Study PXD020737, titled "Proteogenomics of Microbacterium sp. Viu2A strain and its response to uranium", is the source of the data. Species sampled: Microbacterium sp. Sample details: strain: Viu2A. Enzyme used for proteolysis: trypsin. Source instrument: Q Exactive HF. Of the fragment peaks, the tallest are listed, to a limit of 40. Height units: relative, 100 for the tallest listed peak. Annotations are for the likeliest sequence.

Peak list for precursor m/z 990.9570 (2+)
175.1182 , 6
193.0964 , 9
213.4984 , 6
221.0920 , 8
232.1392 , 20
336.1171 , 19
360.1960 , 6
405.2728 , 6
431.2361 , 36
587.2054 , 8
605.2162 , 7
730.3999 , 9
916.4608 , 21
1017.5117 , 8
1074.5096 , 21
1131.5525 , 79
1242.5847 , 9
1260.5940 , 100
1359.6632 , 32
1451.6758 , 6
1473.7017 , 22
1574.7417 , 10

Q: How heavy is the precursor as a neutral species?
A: 1979.899 Da, the result of (m/z minus 1.00728) times 2.

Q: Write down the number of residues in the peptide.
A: Residue count: 19.

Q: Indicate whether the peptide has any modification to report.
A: Nope.

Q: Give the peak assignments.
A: 175.1182 -> y1, 193.0964 -> a2, 221.0920 -> b2, 232.1392 -> y2, 336.1171 -> b3, 360.1960 -> y3, 431.2361 -> y4, 605.2162 -> b6-NH3, 730.3999 -> y6, 916.4608 -> y8, 1017.5117 -> y9, 1131.5525 -> y11, 1242.5847 -> y12-H2O, 1260.5940 -> y12, 1359.6632 -> y13, 1473.7017 -> y14, 1574.7417 -> y15

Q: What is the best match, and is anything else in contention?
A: GYDATNVEGGTGEWIAQGR
Match confidence: 0.99

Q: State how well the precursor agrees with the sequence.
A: The error is +1.1 ppm, given a calculated m/z of 990.9559.